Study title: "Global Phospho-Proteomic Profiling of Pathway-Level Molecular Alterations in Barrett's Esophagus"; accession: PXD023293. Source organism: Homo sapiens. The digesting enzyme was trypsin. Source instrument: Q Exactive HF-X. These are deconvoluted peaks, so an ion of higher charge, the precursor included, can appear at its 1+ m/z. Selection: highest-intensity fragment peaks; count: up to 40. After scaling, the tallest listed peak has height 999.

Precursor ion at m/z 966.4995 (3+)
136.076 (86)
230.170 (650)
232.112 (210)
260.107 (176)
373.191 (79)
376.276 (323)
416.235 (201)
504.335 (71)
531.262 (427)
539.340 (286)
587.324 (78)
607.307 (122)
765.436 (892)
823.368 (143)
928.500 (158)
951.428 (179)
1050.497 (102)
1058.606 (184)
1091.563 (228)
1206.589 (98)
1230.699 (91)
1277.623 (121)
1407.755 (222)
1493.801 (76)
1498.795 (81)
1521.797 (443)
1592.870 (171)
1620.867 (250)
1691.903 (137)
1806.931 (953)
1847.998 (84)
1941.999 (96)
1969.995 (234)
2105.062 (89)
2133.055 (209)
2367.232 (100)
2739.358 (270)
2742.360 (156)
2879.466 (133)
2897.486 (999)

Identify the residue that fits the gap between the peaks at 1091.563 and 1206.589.
The distance between the peaks is 115.026, which fits the residue mass of aspartate (D), 115.027.

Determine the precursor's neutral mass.
The value is 2896.477 Da, the product of (m/z − 1.00728) and 3.

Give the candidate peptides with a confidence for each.
[TMT6plex]-ADDYEQVK[TMT6plex]NVADYYPEYK[TMT6plex] (confidence 99%)

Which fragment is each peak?
376.276  y1
539.340  y2
765.436  y4
928.500  y5
1091.563  y6
1206.589  y7
1277.623  y8
1847.998  y11
2367.232  y15
416.235  b2
531.262  b3
823.368  b5
951.428  b6
1050.497  b7
1407.755  b8
1521.797  b9
1620.867  b10
1691.903  b11
1806.931  b12
1969.995  b13
2133.055  b14
1493.801  a9
1592.870  a10
1941.999  a13
2105.062  a14
2897.486  precursor
136.076  imm. Y
230.170  tag ion

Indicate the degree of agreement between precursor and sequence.
Computed m/z 966.4986, giving +0.9 ppm error.

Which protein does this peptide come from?
V-type proton ATPase subunit d 1 (ATP6V0D1, P61421), residues 258 to 275.